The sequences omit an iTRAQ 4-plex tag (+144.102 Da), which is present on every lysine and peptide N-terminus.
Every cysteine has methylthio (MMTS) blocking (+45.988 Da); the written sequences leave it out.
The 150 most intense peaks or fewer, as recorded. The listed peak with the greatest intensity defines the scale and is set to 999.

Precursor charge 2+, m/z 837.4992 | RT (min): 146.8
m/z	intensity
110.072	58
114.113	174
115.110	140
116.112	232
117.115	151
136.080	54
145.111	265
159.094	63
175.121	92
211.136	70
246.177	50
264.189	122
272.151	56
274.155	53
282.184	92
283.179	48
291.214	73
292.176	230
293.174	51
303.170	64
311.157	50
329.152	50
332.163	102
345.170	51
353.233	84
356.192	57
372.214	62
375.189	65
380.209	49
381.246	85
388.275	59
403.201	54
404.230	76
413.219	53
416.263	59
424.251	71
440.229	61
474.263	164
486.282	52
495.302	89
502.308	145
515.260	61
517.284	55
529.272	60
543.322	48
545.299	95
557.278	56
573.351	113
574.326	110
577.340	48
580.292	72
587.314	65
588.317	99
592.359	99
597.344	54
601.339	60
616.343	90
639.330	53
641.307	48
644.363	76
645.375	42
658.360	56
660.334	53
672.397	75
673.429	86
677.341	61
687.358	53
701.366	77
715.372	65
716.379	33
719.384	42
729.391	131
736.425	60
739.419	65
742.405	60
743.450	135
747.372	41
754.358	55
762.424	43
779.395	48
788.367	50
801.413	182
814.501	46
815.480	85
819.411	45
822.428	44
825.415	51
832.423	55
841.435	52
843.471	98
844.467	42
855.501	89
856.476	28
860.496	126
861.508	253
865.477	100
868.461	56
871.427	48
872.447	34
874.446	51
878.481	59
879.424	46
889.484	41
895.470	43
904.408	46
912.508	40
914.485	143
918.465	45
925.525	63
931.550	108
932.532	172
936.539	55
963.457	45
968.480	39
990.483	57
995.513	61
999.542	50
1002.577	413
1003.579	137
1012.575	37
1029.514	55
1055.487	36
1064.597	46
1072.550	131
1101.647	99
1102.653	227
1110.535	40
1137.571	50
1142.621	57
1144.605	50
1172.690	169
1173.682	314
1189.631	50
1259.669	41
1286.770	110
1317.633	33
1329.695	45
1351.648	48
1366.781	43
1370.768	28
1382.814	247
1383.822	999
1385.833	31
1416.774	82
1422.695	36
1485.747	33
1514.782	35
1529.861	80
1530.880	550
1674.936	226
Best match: FPIAVAAPYAAALVR
P(correct): 99%
Elemental formula: C78[13C]3H128N19[15N]O18
Monoisotopic mass: 1672.9786 Da
Intensity explained: 23%
Source protein: DNA polymerase beta (DN052_11750, A0A2W1KF16)
Position in protein: 159-173
Labelled peaks: 114.113: tag reporter, 115.110: tag reporter, 116.112: tag reporter, 117.115: tag reporter, 145.111: cleaved tag, 175.121: y1, 292.176: b1, 502.308: b3, 573.351: b4, 743.450: b6, 814.501: b7, 843.471: y8-NH3, 844.467: y8-NH3 isotope, 860.496: y8, 931.550: y9, 1002.577: y10, 1003.579: y10 isotope, 1101.647: y11, 1172.690: y12, 1382.814: y14

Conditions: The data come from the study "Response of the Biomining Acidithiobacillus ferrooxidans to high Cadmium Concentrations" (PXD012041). Sample species: Acidithiobacillus ferrooxidans ATCC 53993. The sample: strain: ATCC 53993; material: cells; itraq mix: control (114), adapted to 100 mM CdSO4 (115), 60 min shock in 75 mM CdSO4 (116). The enzyme used for digestion was trypsin. For these measurements the instrument was TripleTOF 5600.